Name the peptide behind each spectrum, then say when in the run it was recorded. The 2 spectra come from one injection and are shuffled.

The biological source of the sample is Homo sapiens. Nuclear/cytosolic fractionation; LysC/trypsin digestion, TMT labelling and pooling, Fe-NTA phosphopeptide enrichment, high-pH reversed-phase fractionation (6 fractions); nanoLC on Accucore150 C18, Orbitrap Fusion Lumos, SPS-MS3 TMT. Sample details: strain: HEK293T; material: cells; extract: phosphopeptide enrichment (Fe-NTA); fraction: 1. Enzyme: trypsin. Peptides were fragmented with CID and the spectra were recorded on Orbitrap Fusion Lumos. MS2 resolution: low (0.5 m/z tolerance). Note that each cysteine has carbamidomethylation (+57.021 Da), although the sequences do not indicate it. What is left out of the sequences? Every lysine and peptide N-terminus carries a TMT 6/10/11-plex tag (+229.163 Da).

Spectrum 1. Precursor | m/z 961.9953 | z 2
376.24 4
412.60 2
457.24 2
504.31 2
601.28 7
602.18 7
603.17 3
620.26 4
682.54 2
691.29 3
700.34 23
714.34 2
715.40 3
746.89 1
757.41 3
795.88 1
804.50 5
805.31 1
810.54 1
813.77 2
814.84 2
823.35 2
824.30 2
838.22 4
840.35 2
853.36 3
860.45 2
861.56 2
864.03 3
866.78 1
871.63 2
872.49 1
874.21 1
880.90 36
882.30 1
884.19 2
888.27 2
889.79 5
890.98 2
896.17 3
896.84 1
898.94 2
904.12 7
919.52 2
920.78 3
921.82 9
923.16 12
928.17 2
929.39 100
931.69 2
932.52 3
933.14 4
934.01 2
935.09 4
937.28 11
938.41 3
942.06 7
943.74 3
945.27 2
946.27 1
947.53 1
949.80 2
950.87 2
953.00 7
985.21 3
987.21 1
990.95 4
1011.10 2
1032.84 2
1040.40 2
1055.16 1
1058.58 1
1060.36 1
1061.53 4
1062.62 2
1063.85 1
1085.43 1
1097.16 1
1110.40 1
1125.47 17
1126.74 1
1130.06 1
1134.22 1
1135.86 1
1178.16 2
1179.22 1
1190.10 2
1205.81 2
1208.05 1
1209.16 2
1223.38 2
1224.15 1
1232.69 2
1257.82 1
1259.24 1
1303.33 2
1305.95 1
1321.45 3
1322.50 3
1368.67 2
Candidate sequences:
1) NIYAFM(ox)GT(ph)PVQK, 99%
Labelled peaks: y1 376.24, y2 504.31, b3-H2O 602.18, b3 620.26, b4 691.29, y4 700.34, y6-H3PO4 840.35, prec-H2O++ 953.00, b8-H3PO4 1125.47, b10-H3PO4 1321.45, b10-H3PO4 13C 1322.50, y10-H3PO4 1368.67
RT: 81.4 min

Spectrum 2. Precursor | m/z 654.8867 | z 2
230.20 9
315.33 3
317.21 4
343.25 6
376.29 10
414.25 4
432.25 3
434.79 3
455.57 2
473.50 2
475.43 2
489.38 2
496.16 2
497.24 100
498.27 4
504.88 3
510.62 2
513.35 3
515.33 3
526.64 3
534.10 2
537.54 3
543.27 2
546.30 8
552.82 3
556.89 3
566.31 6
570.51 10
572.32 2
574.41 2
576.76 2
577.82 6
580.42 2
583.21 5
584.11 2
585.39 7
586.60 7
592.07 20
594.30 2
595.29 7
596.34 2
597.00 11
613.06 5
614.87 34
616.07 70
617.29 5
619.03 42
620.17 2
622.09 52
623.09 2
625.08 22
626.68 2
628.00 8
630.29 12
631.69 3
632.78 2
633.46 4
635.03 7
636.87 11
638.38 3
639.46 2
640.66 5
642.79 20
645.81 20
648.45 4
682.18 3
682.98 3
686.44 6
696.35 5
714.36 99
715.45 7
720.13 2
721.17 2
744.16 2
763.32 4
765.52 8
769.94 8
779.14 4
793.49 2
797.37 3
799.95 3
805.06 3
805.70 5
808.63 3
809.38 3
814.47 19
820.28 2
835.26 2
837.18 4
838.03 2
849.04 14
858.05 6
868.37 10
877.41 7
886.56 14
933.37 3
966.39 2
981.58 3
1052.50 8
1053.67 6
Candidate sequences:
1) LAT(ph)PAGLK, 99%
Labelled peaks: a1 315.33, b1 343.25, y1 376.29, b2 414.25, y2 489.38, b3-H3PO4 497.24, b3-H3PO4 13C 498.27, y3 546.30, b4-H3PO4 594.30, b3 595.29, b3 13C 596.34, prec-H2O++ 645.81, y5 714.36, y5 13C 715.45, b5 763.32, y6-H3PO4 797.37, y7-H3PO4 868.37, y6-H2O 877.41, b7 933.37
RT: 71.4 min